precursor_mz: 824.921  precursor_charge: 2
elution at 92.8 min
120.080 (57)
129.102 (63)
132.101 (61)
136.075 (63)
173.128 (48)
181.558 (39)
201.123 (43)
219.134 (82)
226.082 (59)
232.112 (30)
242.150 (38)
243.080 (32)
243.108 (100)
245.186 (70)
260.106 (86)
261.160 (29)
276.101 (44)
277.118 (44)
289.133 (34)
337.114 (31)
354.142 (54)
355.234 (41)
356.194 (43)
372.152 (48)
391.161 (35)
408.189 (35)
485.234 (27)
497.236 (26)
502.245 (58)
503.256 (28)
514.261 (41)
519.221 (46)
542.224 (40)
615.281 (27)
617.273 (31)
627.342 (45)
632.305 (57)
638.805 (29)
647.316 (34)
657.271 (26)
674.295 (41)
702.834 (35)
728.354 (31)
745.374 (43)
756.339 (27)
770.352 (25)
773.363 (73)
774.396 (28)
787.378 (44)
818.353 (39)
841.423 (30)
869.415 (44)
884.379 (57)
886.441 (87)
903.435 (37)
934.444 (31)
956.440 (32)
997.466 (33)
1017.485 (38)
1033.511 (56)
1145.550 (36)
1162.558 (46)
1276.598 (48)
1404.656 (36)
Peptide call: VC[Carbamidomethyl]KNN[Deamidated]GVLFENQLL, probability 0.80 / VC[Carbamidomethyl]KN[Deamidated]NGVLFENQLL, probability 0.15
Fragment matches (best match): 120.080 imm. F; 132.101 y1; 232.112 a2; 245.186 y2; 260.106 b2; 354.142 int ENQ-H2O; 355.234 y3-H2O; 356.194 int NQL; 372.152 int ENQ; 391.161 int FEN; 485.234 int ENQL; 502.245 b4; 519.221 int FENQ; 617.273 b5; 638.805 b11²⁺; 657.271 b6-NH3; 674.295 b6; 702.834 b12²⁺; 756.339 b7-NH3; 773.363 b7; 869.415 b8-NH3; 886.441 b8; 1033.511 b9; 1162.558 b10; 1276.598 b11; 1404.656 b12

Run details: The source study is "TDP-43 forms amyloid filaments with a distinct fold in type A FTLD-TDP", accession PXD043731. The specimen is from Homo sapiens. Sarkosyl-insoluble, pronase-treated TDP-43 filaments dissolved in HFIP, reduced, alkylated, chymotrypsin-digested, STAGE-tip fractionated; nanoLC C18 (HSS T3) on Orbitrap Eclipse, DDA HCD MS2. Protease used: chymotrypsin. The spectra come from Orbitrap Eclipse, and fragmentation was by HCD.